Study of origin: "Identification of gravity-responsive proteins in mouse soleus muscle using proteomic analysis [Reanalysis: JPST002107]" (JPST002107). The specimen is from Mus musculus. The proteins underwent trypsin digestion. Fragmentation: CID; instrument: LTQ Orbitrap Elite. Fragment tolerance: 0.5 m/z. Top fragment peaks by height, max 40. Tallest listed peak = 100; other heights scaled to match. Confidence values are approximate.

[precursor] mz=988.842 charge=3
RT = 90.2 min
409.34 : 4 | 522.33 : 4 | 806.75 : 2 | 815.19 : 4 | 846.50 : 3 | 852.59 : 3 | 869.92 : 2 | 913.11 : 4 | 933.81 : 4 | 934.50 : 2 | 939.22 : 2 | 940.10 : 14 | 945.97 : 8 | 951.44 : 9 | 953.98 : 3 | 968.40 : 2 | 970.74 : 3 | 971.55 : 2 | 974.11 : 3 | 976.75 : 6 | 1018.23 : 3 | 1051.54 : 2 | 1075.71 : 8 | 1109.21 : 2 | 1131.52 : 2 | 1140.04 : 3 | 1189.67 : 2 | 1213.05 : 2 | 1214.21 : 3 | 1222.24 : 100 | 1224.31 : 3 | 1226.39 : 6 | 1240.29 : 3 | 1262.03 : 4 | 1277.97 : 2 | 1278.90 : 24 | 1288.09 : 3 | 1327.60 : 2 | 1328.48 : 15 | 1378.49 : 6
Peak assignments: 934.50 y9 | 1051.54 y20^2 | 1222.24 y23^2 +PED | 1278.90 y24^2 +L | 1328.48 y25^2 +V | 951.44 y27^3 +PV | 409.34 b4 | 522.33 b5 +L
First choice: IPVVLPEDEGIYTAFASN[Deamidated]IKGNAIC[Carbamidomethyl]SGK 65%; IPVVLPEDEGIYTAFASNIKGN[Deamidated]AIC[Carbamidomethyl]SGK 5%
The site of the modification is ambiguous.
Measured neutral mass: 2963.504 Da